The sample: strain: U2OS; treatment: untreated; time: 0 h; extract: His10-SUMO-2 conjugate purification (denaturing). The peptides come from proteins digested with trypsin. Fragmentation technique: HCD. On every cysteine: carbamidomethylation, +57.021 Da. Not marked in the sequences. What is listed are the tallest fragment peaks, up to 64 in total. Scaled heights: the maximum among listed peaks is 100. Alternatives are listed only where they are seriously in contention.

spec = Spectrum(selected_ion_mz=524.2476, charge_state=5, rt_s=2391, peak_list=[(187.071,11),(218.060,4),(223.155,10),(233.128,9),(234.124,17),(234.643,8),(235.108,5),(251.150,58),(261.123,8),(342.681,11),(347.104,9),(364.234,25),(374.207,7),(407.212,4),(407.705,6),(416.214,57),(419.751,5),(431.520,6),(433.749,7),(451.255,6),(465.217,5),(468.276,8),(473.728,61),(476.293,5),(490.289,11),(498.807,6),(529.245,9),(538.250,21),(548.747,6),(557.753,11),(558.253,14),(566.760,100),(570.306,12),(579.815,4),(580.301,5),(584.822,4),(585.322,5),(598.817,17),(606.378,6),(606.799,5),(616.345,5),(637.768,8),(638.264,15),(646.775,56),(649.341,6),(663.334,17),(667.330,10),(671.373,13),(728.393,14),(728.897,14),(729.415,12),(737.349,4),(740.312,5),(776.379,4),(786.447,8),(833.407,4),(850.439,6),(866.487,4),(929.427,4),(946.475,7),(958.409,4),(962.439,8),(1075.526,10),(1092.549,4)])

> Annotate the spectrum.
468.28	y3+ +HRR
234.64	y3++
342.68	y5++ +SE
416.21	y6++ +F
473.73	y7++ +D
538.25	y8++ +E
566.76	y9++ +G
646.78	y10++ +C
431.52	y10+++
251.15	b2+ +IH
364.23	b3+ +L
606.38	b6+ +GGK
866.49	b8+ +PY
433.75	b8++
490.29	b9++ +L
570.31	b10++ +C
598.82	b11++ +G
663.33	b12++ +E
451.26	y3-NH3+
667.33	y5-NH3+
407.21	y6-H2O++
407.71	y6-NH3++
929.43	y7-NH3+
465.22	y7-NH3++
529.25	y8-H2O++
557.75	y9-H2O++
637.77	y10-H2O++
638.26	y10-NH3++
223.16	a2+
187.07	internal GE
218.06	internal CG
233.13	internal PY-CO
235.11	internal FS
261.12	internal PY
347.10	internal CGE
374.21	internal PYL
558.25	y9-H2O++ isotope

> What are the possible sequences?
IHLGGKPYLCGECGEDFSEHRR
Estimated probability: 99%

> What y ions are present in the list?
y3, y5, y6, y7, y8, y9 and y10.